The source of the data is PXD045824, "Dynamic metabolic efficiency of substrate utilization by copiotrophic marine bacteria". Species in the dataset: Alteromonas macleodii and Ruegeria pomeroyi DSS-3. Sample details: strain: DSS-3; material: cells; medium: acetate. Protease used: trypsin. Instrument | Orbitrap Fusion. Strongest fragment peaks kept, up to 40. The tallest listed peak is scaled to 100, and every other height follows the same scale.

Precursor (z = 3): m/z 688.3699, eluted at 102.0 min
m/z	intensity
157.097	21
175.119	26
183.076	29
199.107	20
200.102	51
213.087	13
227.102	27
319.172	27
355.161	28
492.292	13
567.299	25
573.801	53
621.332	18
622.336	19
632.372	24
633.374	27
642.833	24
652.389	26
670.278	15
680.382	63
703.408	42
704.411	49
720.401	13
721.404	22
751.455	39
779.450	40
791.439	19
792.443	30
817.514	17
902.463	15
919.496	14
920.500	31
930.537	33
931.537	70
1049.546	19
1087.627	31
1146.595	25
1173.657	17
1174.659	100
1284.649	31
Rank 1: ARPGAGGLVPDETHFLNALK
How sure: weak
Measured neutral mass: 2062.088 Da
Fragment ions:
- 680.382: b8
- 779.450: b9
- 751.455: a9
- 1284.649: y11
- 652.389: a8
- 567.299: b7
- 642.833: y11(2+)
- 902.463: b18(2+)
Another precursor seems to contribute: VGAPEQAVEGFLR (2+), giving b2 157.097, y1 175.119, y4 492.292, y5 621.332, y6 720.401, y7 791.439, y8 919.496